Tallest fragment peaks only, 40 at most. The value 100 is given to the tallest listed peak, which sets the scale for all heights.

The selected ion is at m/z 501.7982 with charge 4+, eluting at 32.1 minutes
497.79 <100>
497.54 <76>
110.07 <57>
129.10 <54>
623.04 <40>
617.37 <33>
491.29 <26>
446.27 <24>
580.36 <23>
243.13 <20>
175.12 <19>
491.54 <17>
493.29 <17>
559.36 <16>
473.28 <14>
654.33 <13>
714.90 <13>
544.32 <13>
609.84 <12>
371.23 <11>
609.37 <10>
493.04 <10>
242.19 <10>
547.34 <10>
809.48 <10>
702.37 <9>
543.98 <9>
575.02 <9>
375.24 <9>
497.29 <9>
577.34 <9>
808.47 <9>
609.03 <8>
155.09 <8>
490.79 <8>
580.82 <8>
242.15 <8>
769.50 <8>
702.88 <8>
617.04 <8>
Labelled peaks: y1 = 175.12, y3 = 375.24, y4 = 446.27, y5 = 559.36, y7 = 769.50, y10(2+) = 547.34, y15(3+) = 580.36, y16(3+) = 623.04, b14(3+) = 543.98, b10-17(2+) = 609.84, b12-17(2+) = 714.90, prec-18(4+) = 497.29, prec-17(4+) = 497.54, immonium H = 110.07, prec-17(4+) 13C = 497.79, b14(3+) 13C = 544.32
Likeliest peptide: HQVARYRPRAPIIAVTR
Estimated confidence: high
Mods: none
Molecular formula: C89H150N32O21
Theoretical neutral mass: 2003.1653 Da
Share of listed intensity explained: 57%
Cleavages seen: 8 of 16
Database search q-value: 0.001
Residues the ladder does not order: V3-R7, P8-A10, P11-I12, V15-T16

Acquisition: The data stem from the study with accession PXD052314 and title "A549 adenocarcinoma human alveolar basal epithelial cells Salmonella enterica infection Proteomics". The study covers Escherichia coli and Homo sapiens. A549 cells infected with Salmonella enterica; MAPP proteasome-peptide isolation, proteasome pull-down and whole-cell extract; trypsin digestion for shotgun; label-free LC-MS/MS on Orbitrap Exploris 480. Sample preparation did not include digestion with a protease. Instrument: Orbitrap Exploris 480; fragmentation: HCD.